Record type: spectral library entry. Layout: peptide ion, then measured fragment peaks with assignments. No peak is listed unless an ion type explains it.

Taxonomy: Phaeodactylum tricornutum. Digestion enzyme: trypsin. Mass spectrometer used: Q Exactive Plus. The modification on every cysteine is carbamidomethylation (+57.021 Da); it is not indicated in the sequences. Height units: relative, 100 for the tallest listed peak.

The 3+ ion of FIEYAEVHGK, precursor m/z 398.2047
84.045:12 = E-H2O immonium;
84.081:17 = K-NH3 immonium;
86.097:79 = L/I immonium;
102.055:12 = E immonium;
110.072:23 = H immonium;
120.081:100 = F immonium;
129.102:14 = y1-H2O;
130.086:5 = y1-NH3;
136.076:31 = Y immonium;
147.113:6 = y1;
173.092:3 = int AE-CO;
186.123:3 = y2-H2O;
195.089:6 = int HG;
201.087:6 = int AE;
204.134:14 = y2;
207.112:4 = int YA-CO;
209.140:1 = int VH-CO;
215.139:8 = int IE-CO;
220.635:1 = y4(2+);
233.165:31 = a2;
235.107:2 = int YA;
237.135:5 = int VH;
243.134:4 = int IE;
261.159:4 = b2;
265.118:15 = int EY-CO;
275.102:3 = int EY-H2O;
276.150:2 = y5-H2O(2+);
293.112:2 = int EY;
320.674:3 = y6(2+);
323.182:3 = y3-H2O;
341.193:20 = y3;
346.138:2 = int EYA-H2O;
348.167:1 = int EVH-H2O;
364.149:2 = int EYA;
366.176:2 = int EVH;
437.213:3 = int AEVH;
440.262:9 = y4;
457.722:3 = y8-H2O(2+);
551.294:3 = y5-H2O;
569.305:8 = y5;
640.341:13 = y6;
803.402:4 = y7
Confidence: 99%